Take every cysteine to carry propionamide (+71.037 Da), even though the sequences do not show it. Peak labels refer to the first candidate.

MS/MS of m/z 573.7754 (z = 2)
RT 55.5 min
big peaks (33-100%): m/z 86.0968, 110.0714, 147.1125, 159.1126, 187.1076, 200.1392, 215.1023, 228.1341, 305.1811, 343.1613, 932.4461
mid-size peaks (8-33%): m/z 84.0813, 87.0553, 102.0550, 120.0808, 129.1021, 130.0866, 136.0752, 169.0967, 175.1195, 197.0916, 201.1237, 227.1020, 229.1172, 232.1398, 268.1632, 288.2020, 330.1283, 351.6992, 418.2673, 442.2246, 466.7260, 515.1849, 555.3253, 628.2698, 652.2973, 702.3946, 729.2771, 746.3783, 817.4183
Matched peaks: [(147.11, "y1"), (305.18, "y3"), (418.27, "y4"), (555.33, "y5"), (702.39, "y6"), (351.70, "y6^2"), (817.42, "y7"), (932.45, "y8"), (466.73, "y8^2"), (215.10, "b2"), (330.13, "b3"), (729.28, "b6"), (129.10, "y1-H2O"), (130.09, "y1-NH3"), (197.09, "b2-H2O"), (187.11, "a2"), (515.18, "int DDFH"), (84.08, "imm K-NH3"), (86.10, "imm L/I"), (110.07, "imm H"), (120.08, "imm F")]
Best hit: [Formyl]-SVDDFHLGTK
ID confidence: low, 60%
Alternative assignments: S[Formyl]VDDFHLGTK, very low, 15%
Measured neutral mass: 1145.536 Da

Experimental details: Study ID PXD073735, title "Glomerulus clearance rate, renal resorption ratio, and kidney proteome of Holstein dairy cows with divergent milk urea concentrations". Organism of origin: Bos taurus. The peptides result from digestion with trypsin. The mass spectrometer used for acquisition was Q Exactive HF.